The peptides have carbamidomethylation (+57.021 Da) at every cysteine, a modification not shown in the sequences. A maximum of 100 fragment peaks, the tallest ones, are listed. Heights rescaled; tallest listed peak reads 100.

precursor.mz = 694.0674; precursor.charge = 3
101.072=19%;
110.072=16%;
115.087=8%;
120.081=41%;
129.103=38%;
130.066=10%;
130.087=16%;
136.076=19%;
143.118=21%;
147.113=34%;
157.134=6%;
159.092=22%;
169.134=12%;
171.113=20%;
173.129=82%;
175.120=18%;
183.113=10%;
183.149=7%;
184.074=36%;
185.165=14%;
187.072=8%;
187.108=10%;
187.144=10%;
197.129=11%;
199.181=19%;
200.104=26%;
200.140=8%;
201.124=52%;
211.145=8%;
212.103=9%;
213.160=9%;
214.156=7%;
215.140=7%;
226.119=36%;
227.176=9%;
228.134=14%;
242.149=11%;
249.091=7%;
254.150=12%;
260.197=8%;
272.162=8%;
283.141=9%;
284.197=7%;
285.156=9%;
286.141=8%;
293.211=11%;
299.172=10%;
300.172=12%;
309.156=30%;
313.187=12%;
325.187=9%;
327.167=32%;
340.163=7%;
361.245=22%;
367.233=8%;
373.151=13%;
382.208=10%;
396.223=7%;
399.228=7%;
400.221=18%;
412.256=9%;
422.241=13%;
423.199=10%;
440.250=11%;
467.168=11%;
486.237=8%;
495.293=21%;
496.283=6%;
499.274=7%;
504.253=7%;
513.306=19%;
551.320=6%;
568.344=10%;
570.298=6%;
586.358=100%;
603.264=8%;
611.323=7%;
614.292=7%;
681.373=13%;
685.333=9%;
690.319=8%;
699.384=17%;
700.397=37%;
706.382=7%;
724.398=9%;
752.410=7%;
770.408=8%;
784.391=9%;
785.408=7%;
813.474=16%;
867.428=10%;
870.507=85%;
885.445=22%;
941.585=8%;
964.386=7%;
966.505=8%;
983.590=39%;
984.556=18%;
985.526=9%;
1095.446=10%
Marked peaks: 147.113 = y1; 260.197 = y2; 361.245 = y3; 586.358 = y5; 700.397 = y6; 813.474 = y7; 870.507 = y8; 983.590 = y9; 201.124 = b2; 272.162 = b3; 400.221 = b4; 513.306 = b5; 699.384 = b6; 885.445 = b8; 129.103 = y1-H2O; 130.087 = y1-NH3; 568.344 = y5-H2O; 183.113 = b2-H2O; 254.150 = b3-H2O; 382.208 = b4-H2O; 495.293 = b5-H2O; 496.283 = b5-NH3; 681.373 = b6-H2O; 752.410 = b7-H2O; 867.428 = b8-H2O; 966.505 = b9-H2O; 173.129 = a2; 143.118 = internal VA-CO; 171.113 = internal VA; 185.165 = internal VI-CO; 187.072 = internal AD; 187.144 = internal TI-CO; 197.129 = internal TI-H2O; 199.181 = internal IL-CO; 200.104 = internal AQ; 200.140 = internal LN-CO; 212.103 = internal NP; 213.160 = internal VI; 214.156 = internal QL-CO; 215.140 = internal TI; 226.119 = internal PQ; 227.176 = internal IL; 228.134 = internal LN; 242.149 = internal QL; 284.197 = internal ILG; 285.156 = internal GLN; 286.141 = internal ADV; 299.172 = internal VAQ; 300.172 = internal LW; 309.156 = internal PQT-H2O; 313.187 = internal AQL; 325.187 = internal LNP; 327.167 = internal PQT; 340.163 = internal NPQ; 373.151 = internal WAD; 412.256 = internal VAQL; 440.250 = internal PQTI; 486.237 = internal LWAD; 101.072 = imm(Q); 159.092 = imm(W)
Leading candidate: TVAQLWADVILGLNPQTIK, probability 99%
Calculated monoisotopic mass: 2079.1728 Da | Mass error: +3.6 ppm | Share of listed intensity explained: 73% | From protein: Alpha-aminoadipate reductase (lys-3, Q1K933) | Residues: 639-657 | Taxon: Neurospora crassa

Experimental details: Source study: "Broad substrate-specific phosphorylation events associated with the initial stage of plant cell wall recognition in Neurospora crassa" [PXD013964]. organism=Neurospora crassa. Sample conditions: strain: FGSC 2489; genotype: wild type; medium: Vogel's salts, pre-grown on 2% sucrose; treatment: D-galacturonic acid + L-rhamnose; dose: 1 mM each; time: 2 minute. The peptides come from proteins digested with trypsin. Run on Q Exactive.